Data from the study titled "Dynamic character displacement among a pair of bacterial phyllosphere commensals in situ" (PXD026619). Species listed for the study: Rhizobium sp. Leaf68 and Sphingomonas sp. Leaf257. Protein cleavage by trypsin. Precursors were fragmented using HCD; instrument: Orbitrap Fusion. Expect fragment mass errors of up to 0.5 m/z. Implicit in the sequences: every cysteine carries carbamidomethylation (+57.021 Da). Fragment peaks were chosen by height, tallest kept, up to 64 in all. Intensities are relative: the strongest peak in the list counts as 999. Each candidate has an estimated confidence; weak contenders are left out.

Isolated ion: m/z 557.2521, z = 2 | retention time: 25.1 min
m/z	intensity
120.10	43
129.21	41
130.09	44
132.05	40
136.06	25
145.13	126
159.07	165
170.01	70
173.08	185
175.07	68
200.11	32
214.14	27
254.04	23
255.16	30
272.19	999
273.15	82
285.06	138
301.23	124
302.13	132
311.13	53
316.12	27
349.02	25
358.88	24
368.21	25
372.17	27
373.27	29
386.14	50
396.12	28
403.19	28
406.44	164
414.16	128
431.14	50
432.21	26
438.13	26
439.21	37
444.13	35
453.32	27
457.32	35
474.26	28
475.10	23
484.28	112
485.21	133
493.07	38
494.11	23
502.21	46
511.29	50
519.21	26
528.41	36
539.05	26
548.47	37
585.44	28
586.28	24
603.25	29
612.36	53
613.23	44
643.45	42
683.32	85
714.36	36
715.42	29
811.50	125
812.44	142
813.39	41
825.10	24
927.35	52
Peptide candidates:
  WDEAQPDPR	confident
PTMs: none
Chemical formula: C48H68N14O17
Matched intensity: 49%
Bond coverage: 7 of 8
Neutral mass: 1112.490 Da
Annotated peaks:
120.10	43	none
129.21	41	none
130.09	44	none
132.05	40	none
136.06	25	none
145.13	126	none
159.07	165	none
170.01	70	none
173.08	185	none
175.07	68	y1+
200.11	32	none
214.14	27	none
254.04	23	none
255.16	30	y2-NH3+
272.19	999	y2+
273.15	82	none
285.06	138	b2-NH3+
301.23	124	none
302.13	132	b2+
311.13	53	none
316.12	27	none
349.02	25	none
358.88	24	none
368.21	25	none
372.17	27	none
373.27	29	none
386.14	50	none
396.12	28	none
403.19	28	a3+
406.44	164	none
414.16	128	b3-NH3+
431.14	50	b3+
432.21	26	none
438.13	26	none
439.21	37	none
444.13	35	none
453.32	27	none
457.32	35	none
474.26	28	none
475.10	23	none
484.28	112	y4+
485.21	133	b4-NH3+
493.07	38	none
494.11	23	none
502.21	46	b4+
511.29	50	none
519.21	26	none
528.41	36	none
539.05	26	none
548.47	37	none
585.44	28	none
586.28	24	none
603.25	29	none
612.36	53	y5+
613.23	44	none
643.45	42	none
683.32	85	y6+
714.36	36	none
715.42	29	none
811.50	125	none
812.44	142	y7+
813.39	41	y7+ M+1
825.10	24	none
927.35	52	y8+